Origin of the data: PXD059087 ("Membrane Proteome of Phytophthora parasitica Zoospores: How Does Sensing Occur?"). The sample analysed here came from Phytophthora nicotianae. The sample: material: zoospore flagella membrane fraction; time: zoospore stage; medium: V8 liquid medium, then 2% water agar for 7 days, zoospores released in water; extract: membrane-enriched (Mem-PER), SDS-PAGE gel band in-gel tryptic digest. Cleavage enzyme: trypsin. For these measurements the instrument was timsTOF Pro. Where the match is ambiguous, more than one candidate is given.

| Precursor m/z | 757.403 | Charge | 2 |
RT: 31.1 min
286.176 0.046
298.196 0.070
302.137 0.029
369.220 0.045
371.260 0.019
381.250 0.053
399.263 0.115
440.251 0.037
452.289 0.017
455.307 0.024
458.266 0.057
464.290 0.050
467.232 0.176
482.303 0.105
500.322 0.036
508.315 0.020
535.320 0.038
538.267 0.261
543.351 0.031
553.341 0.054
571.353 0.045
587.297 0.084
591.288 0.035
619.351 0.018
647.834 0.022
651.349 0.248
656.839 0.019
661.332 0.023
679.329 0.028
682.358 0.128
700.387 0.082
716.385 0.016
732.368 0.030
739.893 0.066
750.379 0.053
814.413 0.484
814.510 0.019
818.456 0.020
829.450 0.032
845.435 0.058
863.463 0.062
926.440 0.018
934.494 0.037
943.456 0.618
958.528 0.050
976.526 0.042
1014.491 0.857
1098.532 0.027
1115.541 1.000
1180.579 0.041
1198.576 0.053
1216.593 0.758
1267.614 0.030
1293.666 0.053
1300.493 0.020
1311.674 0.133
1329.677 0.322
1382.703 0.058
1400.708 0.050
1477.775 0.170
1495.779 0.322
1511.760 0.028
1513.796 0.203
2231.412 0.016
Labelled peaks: y3 +YER at 467.232, y4 +A at 538.267, y5 +L at 651.349, y6 +Y at 814.413, y7 +E at 943.456, y8 +A at 1014.491, y9 +T at 1115.541, y10 +T at 1216.593, y11 +L at 1329.677, y12 +A at 1400.708, b4 at 399.263, b6 +TA at 571.353, b7 +E at 700.387, b8 +Y at 863.463, b9 +L at 976.526, y7-NH3 at 926.440, y9-NH3 at 1098.532, y10-H2O at 1198.576, y11-H2O at 1311.674, y12-H2O at 1382.703, b4-H2O at 381.250, b5-H2O at 482.303, b6-H2O at 553.341, b8-H2O at 845.435, b9-H2O at 958.528, a6 at 543.351, p at 1513.796, int ALT at 286.176, int TAE at 302.137
Top hit: LALTTAEYLAYER, 99%
Intensity explained: 78%
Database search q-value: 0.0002
Measured neutral mass: 1512.791 Da